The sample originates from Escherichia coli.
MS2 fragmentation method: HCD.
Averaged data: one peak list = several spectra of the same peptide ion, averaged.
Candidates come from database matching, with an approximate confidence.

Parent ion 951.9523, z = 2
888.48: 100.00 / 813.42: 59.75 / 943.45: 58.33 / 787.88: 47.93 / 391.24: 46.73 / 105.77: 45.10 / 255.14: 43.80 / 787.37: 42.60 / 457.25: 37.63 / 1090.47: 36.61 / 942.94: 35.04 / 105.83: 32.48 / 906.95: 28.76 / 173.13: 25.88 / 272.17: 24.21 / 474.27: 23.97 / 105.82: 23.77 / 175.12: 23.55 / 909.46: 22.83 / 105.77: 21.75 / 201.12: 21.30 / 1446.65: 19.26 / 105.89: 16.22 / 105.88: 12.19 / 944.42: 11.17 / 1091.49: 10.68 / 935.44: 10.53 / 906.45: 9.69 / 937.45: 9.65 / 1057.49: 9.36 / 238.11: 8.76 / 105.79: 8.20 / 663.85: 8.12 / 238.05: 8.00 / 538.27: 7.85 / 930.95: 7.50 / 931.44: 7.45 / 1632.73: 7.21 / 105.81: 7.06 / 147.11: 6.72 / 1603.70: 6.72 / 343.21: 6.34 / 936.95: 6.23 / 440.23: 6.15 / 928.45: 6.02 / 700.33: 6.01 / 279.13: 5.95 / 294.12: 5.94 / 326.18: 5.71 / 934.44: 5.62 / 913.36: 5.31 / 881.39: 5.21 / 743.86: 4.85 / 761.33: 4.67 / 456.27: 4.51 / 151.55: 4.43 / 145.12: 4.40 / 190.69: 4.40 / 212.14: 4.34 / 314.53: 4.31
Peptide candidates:
  SLESC(cam)IREDLNENAPR (high, 99%)
Modified residues: carbamidomethylation on C5 | Molecular formula: C76H127N25O30S | Calculated mass: 1901.8901 Da | Explained intensity: 49% | Bond coverage: 12 of 15 | Source protein: Glutamine--tRNA ligase (glnS, P00962) | Location: 327-342 | Organism: Escherichia coli | Residues whose order the peaks leave open: S1-L2, I6-R7, N11-E12
Labelled peaks: y1 (175.12), y2 (272.17), y3 (343.21), y4 (457.25), y6 (700.33), y7 (813.42), y8 (928.45), y9 (1057.49), y11^2+ (663.85), y12^2+ (743.86), y13^2+ (787.37), b2 (201.12), b9 (1090.47), b12 (1446.65), y2-NH3 (255.14), y3-NH3 (326.18), y4-NH3 (440.23), a2 (173.13), precursor-H2O^2+ (942.94), precursor-NH3^2+ (943.45), y13^2+ iso1 (787.88), b9 iso1 (1091.49)